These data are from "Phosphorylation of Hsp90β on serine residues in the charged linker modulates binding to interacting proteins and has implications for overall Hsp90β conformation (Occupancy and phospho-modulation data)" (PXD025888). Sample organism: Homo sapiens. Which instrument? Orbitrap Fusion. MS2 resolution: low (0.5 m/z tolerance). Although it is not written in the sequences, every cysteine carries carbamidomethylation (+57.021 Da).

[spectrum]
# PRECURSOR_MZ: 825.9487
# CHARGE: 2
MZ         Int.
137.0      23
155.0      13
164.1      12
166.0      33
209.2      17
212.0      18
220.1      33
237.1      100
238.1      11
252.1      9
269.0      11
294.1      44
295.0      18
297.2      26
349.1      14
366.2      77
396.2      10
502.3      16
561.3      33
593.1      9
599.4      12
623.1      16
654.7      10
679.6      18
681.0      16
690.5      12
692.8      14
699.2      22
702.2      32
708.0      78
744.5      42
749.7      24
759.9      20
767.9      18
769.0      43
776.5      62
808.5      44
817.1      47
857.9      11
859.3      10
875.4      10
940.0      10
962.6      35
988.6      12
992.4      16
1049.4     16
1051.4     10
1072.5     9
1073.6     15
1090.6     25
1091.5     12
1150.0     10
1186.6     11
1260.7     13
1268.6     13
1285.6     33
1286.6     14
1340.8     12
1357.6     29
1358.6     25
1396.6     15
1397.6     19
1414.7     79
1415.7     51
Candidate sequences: {"VHGPGIQSGTTNK[Label:13C(6)15N(2)]PNK[Label:13C(6)15N(2)]": 0.99}
Mods: a heavy SILAC label on K13 and a heavy SILAC label on K16
Elemental formula: C57[13C]12H115N19[15N]4O23
Monoisotopic mass: 1649.8820 Da
Precursor mass error: +0.5 ppm
Matched intensity: 59%
Bond coverage: 11 of 15
Organism: Homo sapiens
Precursor neutral mass: 1649.883 Da
Residues whose order the peaks leave open: G5-I6, G9-N12
What each peak is: y1 +K[Label:13C(6)15N(2)] 155.0; y2 +N 269.0; y3 +P 366.2; y4 +K[Label:13C(6)15N(2)] 502.3; y8 875.4; y9 +S 962.6; y10 +Q 1090.6; y12 +GI 1260.7; y13 +P 1357.6; y13^2+ 679.6; y14 +G 1414.7; y14^2+ 708.0; y15^2+ +H 776.5; b2 +VH 237.1; b3 +G 294.1; b6 +PGI 561.3; b13 1285.6; y1-H2O 137.0; y2-NH3 252.1; y3-NH3 349.1; y5-NH3 599.4; y10-H2O 1072.5; y11-NH3 1186.6; b13-NH3 1268.6; a2 209.2; parent-H2O^2+ 817.1; y10 isotope 1091.5; b13 isotope 1286.6; y13 isotope 1358.6; y14 isotope 1415.7